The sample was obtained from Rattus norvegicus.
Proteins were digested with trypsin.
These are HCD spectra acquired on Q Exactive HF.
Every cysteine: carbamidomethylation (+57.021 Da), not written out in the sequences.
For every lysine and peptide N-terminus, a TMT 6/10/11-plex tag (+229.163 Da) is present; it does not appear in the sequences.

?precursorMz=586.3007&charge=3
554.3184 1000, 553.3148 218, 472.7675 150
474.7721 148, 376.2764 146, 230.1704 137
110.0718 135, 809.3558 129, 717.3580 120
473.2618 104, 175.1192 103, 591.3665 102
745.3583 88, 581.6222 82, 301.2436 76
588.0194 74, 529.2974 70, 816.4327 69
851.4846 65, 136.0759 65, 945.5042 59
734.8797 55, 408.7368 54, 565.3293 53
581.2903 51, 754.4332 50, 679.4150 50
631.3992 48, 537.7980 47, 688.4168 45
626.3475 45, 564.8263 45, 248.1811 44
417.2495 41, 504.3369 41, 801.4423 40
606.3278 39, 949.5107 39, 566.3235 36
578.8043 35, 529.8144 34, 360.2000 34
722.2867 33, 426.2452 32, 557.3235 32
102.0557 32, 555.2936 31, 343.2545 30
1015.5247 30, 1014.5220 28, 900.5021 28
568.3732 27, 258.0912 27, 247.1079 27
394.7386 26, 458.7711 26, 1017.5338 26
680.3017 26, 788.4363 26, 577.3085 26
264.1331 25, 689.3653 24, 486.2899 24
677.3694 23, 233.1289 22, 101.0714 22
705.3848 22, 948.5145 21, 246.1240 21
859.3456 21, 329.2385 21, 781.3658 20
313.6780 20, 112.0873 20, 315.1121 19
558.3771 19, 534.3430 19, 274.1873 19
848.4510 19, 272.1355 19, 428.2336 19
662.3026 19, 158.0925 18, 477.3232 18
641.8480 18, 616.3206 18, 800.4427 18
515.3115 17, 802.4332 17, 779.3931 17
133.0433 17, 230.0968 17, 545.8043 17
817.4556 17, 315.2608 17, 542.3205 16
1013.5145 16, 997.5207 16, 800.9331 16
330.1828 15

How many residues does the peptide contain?
Its length is 11 residues.

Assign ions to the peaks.
101.0714 imm. Q, 102.0557 imm. E, 136.0759 imm. Y, 230.1704 tag ion, 376.2764 y1+, 426.2452 y5++, 428.2336 b2-CH4SO+, 474.7721 y6++, 504.3369 y2+, 591.3665 y3+, 662.3026 b4-H2O+, 745.3583 b5-CH4SO+, 754.4332 y4+, 781.3658 a5+, 809.3558 b5+, 851.4846 y5+

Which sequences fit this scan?
M[+15.9949]DSTEPPYSQK [confident]

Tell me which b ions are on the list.
b5.

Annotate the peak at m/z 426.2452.
Peak m/z 426.2452 -> y5++: the last 5 residues (PYSQK), charge 2+.

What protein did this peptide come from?
Elongation factor 1-alpha 1 (Eef1a1, P62630), residues 155 to 165; number of other genes with the same peptide: 3.

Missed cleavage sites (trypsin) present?
Missed cleavages: none.